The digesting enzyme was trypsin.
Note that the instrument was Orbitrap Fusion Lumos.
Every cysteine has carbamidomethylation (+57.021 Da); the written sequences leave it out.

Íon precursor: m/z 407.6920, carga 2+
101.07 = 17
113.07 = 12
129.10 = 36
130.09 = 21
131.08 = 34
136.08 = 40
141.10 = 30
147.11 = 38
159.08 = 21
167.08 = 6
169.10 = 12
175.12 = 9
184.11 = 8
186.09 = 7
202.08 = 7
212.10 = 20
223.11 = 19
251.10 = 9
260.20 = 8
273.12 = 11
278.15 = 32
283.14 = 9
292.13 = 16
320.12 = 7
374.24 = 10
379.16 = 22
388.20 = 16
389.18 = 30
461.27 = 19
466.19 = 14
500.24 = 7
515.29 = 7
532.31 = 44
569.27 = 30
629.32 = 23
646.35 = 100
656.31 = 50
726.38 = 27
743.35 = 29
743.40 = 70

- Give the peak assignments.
  147.11: y1 +K
278.15: y2 +M
569.27: y4 +YQ
656.31: y5 +S
743.35: y6 +S
159.08: b2 +AS
129.10: y1-H2O
130.09: y1-NH3
388.20: y3-H2O
389.18: y3-NH3
131.08: a2
379.16: SYQ internal
466.19: SSYQ internal
101.07: imm. Q
136.08: imm. Y

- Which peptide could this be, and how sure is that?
  - ASSYQMK: 98%
Further peaks fit a co-eluting peptide: APNASNLK, 2+, precursor 407.72. Ions: b2 169.10, y2 260.20, b3 283.14, y3 374.24, y4 461.27, y5 532.31, y6 646.35, y7 743.40